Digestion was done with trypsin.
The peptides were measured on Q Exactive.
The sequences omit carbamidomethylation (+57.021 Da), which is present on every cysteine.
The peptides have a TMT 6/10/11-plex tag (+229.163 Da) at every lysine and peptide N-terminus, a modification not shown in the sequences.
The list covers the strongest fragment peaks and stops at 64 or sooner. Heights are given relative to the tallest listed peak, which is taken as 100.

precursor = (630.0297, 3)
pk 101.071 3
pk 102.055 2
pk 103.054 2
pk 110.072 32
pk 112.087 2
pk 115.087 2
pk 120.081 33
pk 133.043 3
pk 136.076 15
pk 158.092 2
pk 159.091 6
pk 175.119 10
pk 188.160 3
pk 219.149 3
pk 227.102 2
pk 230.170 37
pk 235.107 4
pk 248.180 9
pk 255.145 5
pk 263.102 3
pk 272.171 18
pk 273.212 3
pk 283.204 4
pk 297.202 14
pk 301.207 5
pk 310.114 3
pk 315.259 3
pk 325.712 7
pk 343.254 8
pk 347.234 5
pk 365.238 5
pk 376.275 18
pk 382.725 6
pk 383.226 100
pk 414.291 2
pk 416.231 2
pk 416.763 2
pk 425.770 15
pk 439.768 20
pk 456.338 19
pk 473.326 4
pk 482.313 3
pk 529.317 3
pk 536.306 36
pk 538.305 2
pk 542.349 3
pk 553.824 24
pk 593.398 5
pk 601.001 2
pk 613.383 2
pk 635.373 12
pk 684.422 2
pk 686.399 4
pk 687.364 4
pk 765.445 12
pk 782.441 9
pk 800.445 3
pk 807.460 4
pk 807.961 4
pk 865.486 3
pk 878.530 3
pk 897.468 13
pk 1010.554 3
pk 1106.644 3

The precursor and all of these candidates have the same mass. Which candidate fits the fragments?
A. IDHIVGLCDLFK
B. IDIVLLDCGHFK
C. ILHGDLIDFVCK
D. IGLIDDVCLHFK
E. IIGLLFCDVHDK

Which one? C, ILHGDLIDFVCK. The number of matched b and y ions is 2 for A, 2 for B, 17 for C, 2 for D and 3 for E.

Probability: 99%
Annotation: immonium H at 110.07; immonium F at 120.08; immonium C(cam) at 133.04; cleaved tag at 230.17; int. DF-CO at 235.11; int. DF at 263.10; b3 2+ at 297.20; int. HGD at 310.11; a1 at 315.26; b4 2+ at 325.71; b1 at 343.25; y1 at 376.28; b5 2+ at 383.23; b6 2+ at 439.77; b2 at 456.34; y2 at 536.31; b8 2+ at 553.82; b3 at 593.40; y3 at 635.37; b5 at 765.45; y4 at 782.44; b6 at 878.53; y5 at 897.47; y6 at 1010.55; b8 at 1106.64